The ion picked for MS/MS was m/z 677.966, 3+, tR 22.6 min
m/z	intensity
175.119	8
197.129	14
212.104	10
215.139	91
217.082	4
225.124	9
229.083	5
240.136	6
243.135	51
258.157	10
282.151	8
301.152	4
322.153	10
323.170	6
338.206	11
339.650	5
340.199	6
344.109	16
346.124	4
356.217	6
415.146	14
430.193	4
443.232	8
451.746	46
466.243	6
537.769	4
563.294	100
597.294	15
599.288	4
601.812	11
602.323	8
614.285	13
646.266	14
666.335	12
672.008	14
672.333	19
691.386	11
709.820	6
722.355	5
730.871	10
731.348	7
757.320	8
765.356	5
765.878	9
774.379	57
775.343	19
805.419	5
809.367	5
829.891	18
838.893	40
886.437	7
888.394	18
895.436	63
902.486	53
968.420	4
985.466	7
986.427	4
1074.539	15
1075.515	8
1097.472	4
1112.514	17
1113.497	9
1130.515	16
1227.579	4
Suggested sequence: [+42.0106]-GEDAAQAEKFQHPGSDM[+15.9949]R
Confidence: very likely
Other candidates: none
Modifications: acetylation on the N-terminus and oxidation on M17; Calculated monoisotopic mass: 2030.8752 Da; Matched intensity: 10%; Bond coverage: 7 of 17; Taxon: Homo sapiens; Order not fixed by the main ion series: G1-E2, A5-Q6, A7-H12, P13-D16
Peak identities:
175.12: y1
229.08: b2
258.16: y2-CH4SO
322.15: y2
339.65: y6++
344.11: b3
415.15: b4
614.29: y6-CH4SO
709.82: y12++
765.36: y13-NH3++
809.37: y14++
Probably mixed in: EILESEEKGDPNKPSGFR [z=3] - b2 243.14, b3 356.22, y4 466.24, y5 563.29, y6 691.39, y8 902.49, y10 1074.54, b10 1130.52, b11 1227.58

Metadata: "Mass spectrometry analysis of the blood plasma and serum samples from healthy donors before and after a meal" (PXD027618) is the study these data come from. The sample was obtained from Homo sapiens. The sample: material: blood serum; clinical group: healthy; extract: endogenous peptides (below 10 kDa ultrafiltrate, C18 desalted). These are peptides measured without any protease digest. Source instrument: Q Exactive HF.